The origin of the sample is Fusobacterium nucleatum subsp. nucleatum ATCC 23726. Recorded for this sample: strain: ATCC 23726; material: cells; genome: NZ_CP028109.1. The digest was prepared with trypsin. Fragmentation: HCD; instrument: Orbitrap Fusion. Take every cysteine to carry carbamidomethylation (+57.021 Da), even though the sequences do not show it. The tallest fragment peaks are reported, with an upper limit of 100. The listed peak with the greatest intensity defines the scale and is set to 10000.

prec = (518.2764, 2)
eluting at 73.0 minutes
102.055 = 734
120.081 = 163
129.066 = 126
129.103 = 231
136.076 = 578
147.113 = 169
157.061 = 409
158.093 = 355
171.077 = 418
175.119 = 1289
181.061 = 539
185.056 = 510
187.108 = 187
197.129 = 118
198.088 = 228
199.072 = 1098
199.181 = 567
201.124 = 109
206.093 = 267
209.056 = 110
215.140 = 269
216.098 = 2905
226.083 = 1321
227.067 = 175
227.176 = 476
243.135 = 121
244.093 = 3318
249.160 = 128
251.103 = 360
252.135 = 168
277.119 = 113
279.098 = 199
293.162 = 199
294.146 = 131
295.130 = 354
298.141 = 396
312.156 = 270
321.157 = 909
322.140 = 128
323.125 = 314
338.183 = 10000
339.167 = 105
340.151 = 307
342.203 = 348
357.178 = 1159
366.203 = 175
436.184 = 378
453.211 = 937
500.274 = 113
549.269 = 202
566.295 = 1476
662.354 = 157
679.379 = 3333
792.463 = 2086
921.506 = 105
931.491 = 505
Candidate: NEILLDYR (high)
Modified residues: none; Chemical formula: C46H74N12O15; Mass error: -1.4 ppm; Matched intensity: 82%; Bonds covered: 7 of 7; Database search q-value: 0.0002; Measured neutral mass: 1034.538 Da; Order not fixed by the main ion series: none
Assigned peaks:
immonium E	102.055
immonium Y	136.076
y1-NH3	158.093
y1	175.119
internal IL-CO	199.181
internal EI-CO	215.140
a2	216.098
b2-H2O	226.083
b2-NH3	227.067
internal IL	227.176
internal EI	243.135
b2	244.093
internal DY-CO	251.103
internal DY	279.098
y2-NH3	321.157
y2	338.183
b3-H2O	339.167
b3-NH3	340.151
internal LLD	342.203
b3	357.178
y3-NH3	436.184
y3	453.211
y4-NH3	549.269
y4	566.295
y5-NH3	662.354
y5	679.379
y6	792.463
y7	921.506